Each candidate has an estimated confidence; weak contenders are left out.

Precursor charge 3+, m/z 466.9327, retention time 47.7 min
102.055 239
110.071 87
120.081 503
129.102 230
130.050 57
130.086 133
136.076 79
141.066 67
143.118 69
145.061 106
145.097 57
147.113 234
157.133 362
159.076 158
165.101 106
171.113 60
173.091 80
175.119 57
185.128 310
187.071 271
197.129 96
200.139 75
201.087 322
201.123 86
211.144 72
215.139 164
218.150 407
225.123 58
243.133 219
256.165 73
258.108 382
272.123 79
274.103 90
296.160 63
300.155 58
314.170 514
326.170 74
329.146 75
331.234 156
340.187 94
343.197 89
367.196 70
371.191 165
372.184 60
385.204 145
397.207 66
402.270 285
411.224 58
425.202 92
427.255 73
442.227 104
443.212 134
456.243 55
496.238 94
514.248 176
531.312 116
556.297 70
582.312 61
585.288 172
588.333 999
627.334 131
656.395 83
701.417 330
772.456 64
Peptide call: ELQ[Deamidated]AALAALRWR (80%)
Peak annotations: a1 (102.06); y1 (175.12); a2 (215.14); b2-H2O (225.12); b2 (243.13); b4-H2O (425.20); b4 (443.21); b5-H2O (496.24); b5 (514.25); b6 (627.33); y5 (701.42); y6 (772.46)

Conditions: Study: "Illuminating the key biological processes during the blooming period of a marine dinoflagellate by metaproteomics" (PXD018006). Species: Prorocentrum donghaiense. Metaproteomic comparison of field-collected cells of the bloom-forming marine dinoflagellate Prorocentrum donghaiense at non-bloom, mid-bloom and late-bloom stages, asking how high biomass growth is sustained under low CO2 and inorganic nutrients. The deposited runs appear to be high-pH fractions of peptide samples. Conditions of this sample: material: cells (field phytoplankton); setting: coastal sea, dinoflagellate bloom area; extract: tryptic peptides, high-pH reversed-phase fraction. Peptides were produced with trypsin as the protease. MS instrument: Q Exactive HF | fragmentation: HCD.